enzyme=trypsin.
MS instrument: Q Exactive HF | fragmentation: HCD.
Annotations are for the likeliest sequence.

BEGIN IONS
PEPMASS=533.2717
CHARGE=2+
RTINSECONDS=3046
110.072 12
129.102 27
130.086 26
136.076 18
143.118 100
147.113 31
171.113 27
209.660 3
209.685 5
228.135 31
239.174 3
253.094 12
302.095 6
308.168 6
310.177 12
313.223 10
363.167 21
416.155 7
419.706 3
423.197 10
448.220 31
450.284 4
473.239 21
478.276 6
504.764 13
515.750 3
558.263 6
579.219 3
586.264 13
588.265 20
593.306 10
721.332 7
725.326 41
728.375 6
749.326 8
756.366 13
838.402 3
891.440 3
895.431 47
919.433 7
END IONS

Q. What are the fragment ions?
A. imm H = 110.072, y1-H2O = 129.102, y1-NH3 = 130.086, imm Y = 136.076, a2 = 143.118, y1 = 147.113, b2 = 171.113, b3 = 228.135, internal-HD = 253.094, y2 = 310.177, y5 2+ = 363.167, internal-HDY = 416.155, y6 2+ = 419.706, internal-GLHD = 423.197, y7 2+ = 448.220, a5 = 450.284, y3 = 473.239, b5 = 478.276, y8 2+ = 504.764, internal-HDYY = 579.219, y4 = 588.265, b6 = 593.306, y5 = 725.326, a7 = 728.375, b7 = 756.366, y6 = 838.402, a8 = 891.440, y7 = 895.431, b8 = 919.433

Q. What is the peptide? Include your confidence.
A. GLGLHDYYK (confidence 0.99)

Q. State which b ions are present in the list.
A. b2, b3, b5, b6, b7 and b8.

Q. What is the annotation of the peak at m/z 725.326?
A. m/z 725.326 is assigned as y5, that is, the last 5 residues (HDYYK), charge 1+.

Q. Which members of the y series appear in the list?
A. y1, y2, y3, y4, y5, y6, y7 and y8.

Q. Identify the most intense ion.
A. The peak at m/z 143.118 is a2: the first 2 residues (GL), charge 1+, minus CO.